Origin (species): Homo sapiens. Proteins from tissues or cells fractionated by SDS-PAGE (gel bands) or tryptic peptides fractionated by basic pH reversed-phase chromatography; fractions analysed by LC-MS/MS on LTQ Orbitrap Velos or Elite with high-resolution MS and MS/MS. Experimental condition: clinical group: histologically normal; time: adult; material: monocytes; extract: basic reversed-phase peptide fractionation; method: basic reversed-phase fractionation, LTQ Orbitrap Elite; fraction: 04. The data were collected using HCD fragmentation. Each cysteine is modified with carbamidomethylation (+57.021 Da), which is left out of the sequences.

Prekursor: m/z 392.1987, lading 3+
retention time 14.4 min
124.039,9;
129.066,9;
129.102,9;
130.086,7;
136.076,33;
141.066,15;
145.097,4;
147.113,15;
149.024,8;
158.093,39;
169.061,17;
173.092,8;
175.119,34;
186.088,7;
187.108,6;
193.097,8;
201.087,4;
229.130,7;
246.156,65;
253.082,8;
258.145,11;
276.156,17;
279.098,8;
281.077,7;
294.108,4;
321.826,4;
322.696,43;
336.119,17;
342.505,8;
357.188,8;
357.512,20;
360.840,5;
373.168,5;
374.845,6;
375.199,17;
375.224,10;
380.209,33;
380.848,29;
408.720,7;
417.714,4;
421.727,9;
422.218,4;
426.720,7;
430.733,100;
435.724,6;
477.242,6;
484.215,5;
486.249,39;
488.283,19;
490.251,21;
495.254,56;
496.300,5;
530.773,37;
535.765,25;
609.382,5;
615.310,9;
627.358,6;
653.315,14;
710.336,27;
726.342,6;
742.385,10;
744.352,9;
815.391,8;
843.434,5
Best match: NAETDRLEAR, almost certain, 99%
Formula: C46H79N17O19 | Theoretical neutral mass: 1173.5738 Da | Mass error: +0.4 ppm | Bonds covered: 9 of 9 | Protein: Beta-adrenergic receptor kinase 1 (GRK2, P25098)
What each peak is: 158.093: a2; 169.061: b2-17; 173.092: int. AE-28; 175.119: y1; 186.088: b2; 201.087: int. AE; 229.130: y2-17; 246.156: y2; 322.696: y5(2+); 357.188: y3-18; 375.199: y3; 380.209: y6(2+); 421.727: y7-18(2+); 422.218: y7-17(2+); 430.733: y7(2+); 486.249: y8-18(2+); 488.283: y4; 495.254: y8(2+); 530.773: y9(2+); 627.358: y5-17; 742.385: y6-17; 843.434: y7-17